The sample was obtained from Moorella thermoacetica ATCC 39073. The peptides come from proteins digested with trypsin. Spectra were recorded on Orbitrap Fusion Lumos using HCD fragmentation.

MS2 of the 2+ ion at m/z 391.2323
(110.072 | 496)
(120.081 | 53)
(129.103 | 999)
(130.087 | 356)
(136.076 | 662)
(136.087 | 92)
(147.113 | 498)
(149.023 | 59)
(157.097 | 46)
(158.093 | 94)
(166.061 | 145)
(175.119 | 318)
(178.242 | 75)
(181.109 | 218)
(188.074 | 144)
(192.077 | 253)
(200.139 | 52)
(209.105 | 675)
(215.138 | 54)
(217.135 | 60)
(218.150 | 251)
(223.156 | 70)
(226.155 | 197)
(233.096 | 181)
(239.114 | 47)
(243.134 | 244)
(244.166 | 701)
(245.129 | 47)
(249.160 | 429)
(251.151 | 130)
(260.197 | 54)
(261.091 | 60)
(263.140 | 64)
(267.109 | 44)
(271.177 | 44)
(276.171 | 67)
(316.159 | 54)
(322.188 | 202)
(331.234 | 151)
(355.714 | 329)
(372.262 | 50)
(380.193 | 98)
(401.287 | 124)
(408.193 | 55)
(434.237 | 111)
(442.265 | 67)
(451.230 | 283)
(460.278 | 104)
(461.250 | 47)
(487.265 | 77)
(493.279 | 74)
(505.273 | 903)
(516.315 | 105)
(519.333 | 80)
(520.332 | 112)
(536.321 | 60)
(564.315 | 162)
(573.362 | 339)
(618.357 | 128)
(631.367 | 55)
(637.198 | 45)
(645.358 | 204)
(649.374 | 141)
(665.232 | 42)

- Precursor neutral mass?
  The expression (m/z − 1.00728) × 2 evaluates to 780.450 Da.

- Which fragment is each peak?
  147.11 is y1 +K, 218.15 is y2 +A, 331.23 is y3 +L, 460.28 is y4 +E, 573.36 is y5 +L, 355.71 is y6++ +H, 209.11 is b2 +AH, 322.19 is b3 +L, 451.23 is b4 +E, 564.32 is b5 +L, 129.10 is y1-H2O, 130.09 is y1-NH3, 200.14 is y2-H2O, 442.27 is y4-H2O, 181.11 is a2, 536.32 is a5, 380.19 is internal HLE, 493.28 is internal HLEL, 110.07 is imm. H

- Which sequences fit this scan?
  AHLELAK (almost certain)

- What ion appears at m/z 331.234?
  What appears at m/z 331.234 is y3, namely the last 3 residues (LAK), charge 1+.

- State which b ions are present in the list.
  b2, b3, b4 and b5.